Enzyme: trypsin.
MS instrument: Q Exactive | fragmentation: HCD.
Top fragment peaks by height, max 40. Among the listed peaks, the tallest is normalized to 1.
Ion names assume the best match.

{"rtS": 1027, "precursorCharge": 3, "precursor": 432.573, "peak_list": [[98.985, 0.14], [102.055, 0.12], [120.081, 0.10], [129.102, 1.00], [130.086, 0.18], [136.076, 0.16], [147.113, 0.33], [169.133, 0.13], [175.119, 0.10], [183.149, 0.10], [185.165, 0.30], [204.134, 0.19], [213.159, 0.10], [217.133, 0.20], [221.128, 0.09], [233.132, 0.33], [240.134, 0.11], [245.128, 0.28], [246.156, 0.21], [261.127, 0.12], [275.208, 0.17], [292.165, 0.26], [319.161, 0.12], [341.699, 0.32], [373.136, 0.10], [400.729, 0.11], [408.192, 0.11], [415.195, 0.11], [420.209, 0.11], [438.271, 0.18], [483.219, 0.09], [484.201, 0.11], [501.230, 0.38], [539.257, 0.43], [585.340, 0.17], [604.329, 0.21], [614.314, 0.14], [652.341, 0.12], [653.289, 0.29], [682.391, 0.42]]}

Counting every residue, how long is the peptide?
It has 10 residues.

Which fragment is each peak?
102.06 = imm(E); 120.08 = b(2)-H2O++; 129.10 = y(1)-H2O; 130.09 = y(1)-NH3; 136.08 = imm(Y); 147.11 = y(1); 240.13 = b(2)-NH3; 275.21 = y(2); 341.70 = y(5)++; 373.14 = int QDE; 408.19 = int PFY; 438.27 = y(3); 483.22 = b(4)-H2O; 484.20 = b(4)-NH3; 501.23 = b(4); 585.34 = y(4); 614.31 = b(5); 682.39 = y(5)

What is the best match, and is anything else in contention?
#1 KQDEIPFYKK	confident

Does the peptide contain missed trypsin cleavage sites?
2, namely after K1 and K9.

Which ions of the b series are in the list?
b4 and b5.

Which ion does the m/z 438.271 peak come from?
mz=438.271; ion=y(3); description=the last 3 residues (YKK), charge 1+

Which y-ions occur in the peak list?
y1, y2, y3, y4 and y5.